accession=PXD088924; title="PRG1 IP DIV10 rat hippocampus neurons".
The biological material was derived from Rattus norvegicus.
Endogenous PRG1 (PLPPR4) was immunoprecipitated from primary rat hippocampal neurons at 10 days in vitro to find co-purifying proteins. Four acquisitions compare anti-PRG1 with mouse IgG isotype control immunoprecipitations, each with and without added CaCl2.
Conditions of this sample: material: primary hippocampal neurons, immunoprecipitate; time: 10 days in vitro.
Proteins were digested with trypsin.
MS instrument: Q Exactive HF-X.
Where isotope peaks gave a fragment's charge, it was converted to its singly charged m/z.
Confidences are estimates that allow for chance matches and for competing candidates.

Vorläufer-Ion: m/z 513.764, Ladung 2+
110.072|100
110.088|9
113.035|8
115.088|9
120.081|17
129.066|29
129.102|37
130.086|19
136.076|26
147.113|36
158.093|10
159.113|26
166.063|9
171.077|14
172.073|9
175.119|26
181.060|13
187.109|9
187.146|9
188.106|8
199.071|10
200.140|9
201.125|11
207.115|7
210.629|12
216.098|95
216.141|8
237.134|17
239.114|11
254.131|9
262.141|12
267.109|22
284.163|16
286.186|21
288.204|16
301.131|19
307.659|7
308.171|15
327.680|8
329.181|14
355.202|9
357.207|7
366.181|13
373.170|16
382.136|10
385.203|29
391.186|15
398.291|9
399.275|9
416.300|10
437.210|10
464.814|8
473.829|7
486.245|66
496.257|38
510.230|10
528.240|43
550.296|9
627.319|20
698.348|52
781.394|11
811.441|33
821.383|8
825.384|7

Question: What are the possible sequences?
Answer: TNLAVHEDK - secure, 99%

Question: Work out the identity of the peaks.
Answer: 110.072 [imm(H)] | 129.102 [y1-18] | 130.086 [y1-17] | 147.113 [y1] | 188.106 [a2] | 199.071 [b2-17] | 216.098 [b2] | 262.141 [y2] | 308.171 [AVH internal] | 329.181 [b3] | 366.181 [VHE internal] | 373.170 [y3-18] | 382.136 [HED internal] | 391.186 [y3] | 510.230 [y4-18] | 528.240 [y4] | 627.319 [y5] | 698.348 [y6] | 811.441 [y7]

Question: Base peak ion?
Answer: Assignment for m/z 110.072: imm(H), i.e. the immonium ion of histidine.

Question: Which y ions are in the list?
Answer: y1, y2, y3, y4, y5, y6 and y7.